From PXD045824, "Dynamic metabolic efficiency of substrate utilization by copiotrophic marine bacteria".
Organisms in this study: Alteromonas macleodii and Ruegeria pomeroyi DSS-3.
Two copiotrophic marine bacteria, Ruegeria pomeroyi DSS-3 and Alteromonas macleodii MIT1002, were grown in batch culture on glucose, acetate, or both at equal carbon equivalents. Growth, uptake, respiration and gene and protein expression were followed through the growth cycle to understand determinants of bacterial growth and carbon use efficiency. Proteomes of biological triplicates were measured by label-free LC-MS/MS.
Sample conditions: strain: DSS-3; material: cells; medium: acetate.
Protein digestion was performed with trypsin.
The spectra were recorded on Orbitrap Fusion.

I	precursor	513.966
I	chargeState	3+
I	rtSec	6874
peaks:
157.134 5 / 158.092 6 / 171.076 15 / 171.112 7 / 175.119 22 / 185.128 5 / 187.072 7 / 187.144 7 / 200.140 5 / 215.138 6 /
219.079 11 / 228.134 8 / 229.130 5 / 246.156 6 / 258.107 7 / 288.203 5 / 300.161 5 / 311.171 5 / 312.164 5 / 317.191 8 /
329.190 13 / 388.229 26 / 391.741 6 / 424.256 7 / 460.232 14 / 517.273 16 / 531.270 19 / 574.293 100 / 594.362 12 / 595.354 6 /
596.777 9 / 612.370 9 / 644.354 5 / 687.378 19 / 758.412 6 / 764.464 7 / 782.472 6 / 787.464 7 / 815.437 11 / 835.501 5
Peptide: QVTILGLGALGEAAAR
Posterior probability: 0.99
Runners-up: nothing close
Chemical formula: C67H118N20O21
Matched intensity: 73%
Bond coverage: 11 of 15
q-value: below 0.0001
Precursor neutral mass: 1538.876 Da
Fragment ions: 574.293 [y_6], 388.229 [y_4], 175.119 [y_1], 687.378 [y_7], 517.273 [y_5], 594.362 [b_6-H2O], 815.437 [y_9], 612.370 [b_6], 317.191 [y_3], 228.134 [b_2], 187.072 [internal GE], 258.107 [internal GEA], 424.256 [b_4-H2O], 187.144 [internal TI-CO], 764.464 [b_8-H2O], 171.112 [internal LG], 158.092 [y_1-NH3], 215.138 [internal TI], 758.412 [y_8], 782.472 [b_8], 246.156 [y_2], 311.171 [b_3-H2O], 157.134 [internal AL-CO], 835.501 [b_9-H2O], 200.140 [a_2], 229.130 [y_2-NH3], 185.128 [internal AL]